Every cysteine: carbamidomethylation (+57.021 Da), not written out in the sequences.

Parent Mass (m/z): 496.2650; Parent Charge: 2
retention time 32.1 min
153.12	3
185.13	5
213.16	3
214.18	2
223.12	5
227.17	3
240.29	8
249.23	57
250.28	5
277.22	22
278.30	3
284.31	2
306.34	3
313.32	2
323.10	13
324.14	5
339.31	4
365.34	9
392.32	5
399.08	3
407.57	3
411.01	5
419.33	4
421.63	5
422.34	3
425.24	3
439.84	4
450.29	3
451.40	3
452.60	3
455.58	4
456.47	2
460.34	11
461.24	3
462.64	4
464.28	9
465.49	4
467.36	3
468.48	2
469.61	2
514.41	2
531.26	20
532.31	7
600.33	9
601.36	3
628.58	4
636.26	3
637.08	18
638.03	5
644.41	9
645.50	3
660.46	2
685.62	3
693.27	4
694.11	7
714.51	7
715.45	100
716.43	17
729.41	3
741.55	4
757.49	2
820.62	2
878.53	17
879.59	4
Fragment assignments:
153.12	y1 +K[Label:13C(6)]
240.29	y2 +S
339.31	y3 +V
600.33	y5 +NF
715.45	y6 +D
878.53	y7 +Y
277.22	b2 +LY
392.32	b3 +D
636.26	b5-17
249.23	a2
601.36	y5 isotope
716.43	y6 isotope
879.59	y7 isotope
Putative peptide: LYDNFVSK[Label:13C(6)]
P(correct): 0.99
Next best: none
Modifications: a heavy SILAC label on K8 | Elemental formula: C40[13C]6H68N10O14 | Calculated monoisotopic mass: 990.5118 Da | Mass error: +3.7 ppm | Share of listed intensity explained: 51% | Taxon: Saccharomyces cerevisiae | Observed mass: 990.515 Da | Order not shown by the fragments: N4-F5

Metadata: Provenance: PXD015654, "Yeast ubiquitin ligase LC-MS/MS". Species sampled: Saccharomyces cerevisiae. The sample: material: cells; medium: synthetic complete medium (SILAC light/heavy); time: early logarithmic phase. Proteins were cut into peptides with trypsin. Fragmentation by CID; spectra measured on LTQ Orbitrap Velos. MS2 resolution: low (0.5 m/z tolerance).